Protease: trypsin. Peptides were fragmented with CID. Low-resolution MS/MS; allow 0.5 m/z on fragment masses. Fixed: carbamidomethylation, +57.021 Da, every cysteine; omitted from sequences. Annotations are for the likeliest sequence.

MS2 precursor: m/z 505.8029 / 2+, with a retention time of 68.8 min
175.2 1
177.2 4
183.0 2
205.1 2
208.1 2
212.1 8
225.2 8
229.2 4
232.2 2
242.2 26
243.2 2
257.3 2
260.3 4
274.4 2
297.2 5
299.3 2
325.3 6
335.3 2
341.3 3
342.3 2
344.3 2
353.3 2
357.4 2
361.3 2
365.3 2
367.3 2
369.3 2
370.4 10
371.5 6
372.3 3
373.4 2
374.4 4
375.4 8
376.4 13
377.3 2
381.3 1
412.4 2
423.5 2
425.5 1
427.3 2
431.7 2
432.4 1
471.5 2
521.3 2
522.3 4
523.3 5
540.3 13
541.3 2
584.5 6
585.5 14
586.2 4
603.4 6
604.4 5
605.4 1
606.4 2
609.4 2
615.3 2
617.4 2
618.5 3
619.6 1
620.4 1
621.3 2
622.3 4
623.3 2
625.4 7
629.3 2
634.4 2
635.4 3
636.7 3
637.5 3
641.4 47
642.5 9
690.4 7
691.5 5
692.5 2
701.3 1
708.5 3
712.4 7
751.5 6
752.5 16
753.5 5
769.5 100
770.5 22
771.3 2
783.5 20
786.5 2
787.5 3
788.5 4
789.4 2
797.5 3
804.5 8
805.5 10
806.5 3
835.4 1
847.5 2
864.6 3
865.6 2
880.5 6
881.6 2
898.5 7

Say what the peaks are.
y2	260.3
y3	374.4
y5	584.5
y6	641.4
y7	769.5
b2	242.2
b3	370.4
b5	540.3
b7	751.5
b8	864.6
y7-NH3	752.5
y8-NH3	880.5
b2-NH3	225.2
b5-H2O	522.3
b5-NH3	523.3
b5 13C	541.3
y6 13C	642.5
y7-NH3 13C	753.5
y7 13C	770.5
b8 13C	865.6
y8-NH3 13C	881.6

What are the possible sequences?
LQQGLPNIK, very strong, 99%